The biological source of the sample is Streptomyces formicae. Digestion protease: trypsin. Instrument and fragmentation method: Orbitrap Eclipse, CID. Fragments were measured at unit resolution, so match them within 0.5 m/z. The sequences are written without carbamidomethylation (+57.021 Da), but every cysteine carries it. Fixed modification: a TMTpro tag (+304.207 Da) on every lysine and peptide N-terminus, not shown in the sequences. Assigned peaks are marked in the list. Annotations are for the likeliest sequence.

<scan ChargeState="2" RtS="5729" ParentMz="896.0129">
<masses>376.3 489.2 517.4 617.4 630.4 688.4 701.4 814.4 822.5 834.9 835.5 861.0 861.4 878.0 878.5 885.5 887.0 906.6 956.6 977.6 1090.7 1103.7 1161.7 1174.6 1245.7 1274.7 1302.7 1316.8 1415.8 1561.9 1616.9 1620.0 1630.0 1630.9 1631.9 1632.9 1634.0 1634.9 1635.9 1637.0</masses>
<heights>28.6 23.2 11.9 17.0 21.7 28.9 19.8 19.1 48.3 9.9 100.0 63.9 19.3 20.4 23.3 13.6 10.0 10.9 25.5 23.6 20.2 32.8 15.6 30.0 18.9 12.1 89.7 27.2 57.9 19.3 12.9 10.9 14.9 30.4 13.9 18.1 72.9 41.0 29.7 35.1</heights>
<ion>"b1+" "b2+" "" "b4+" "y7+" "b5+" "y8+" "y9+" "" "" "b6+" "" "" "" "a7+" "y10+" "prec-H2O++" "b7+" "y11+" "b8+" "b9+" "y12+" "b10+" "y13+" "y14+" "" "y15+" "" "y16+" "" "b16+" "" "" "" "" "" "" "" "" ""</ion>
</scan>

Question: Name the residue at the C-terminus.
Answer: Arginine, i.e. R.

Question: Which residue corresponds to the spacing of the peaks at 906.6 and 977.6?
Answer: For a gap of 71.0, the match is alanine (A), with residue mass 71.0.

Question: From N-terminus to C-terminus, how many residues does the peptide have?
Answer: Number of residues: 17.

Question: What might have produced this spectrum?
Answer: AIGAAFAALAGQAAAGR
Confidence: 99%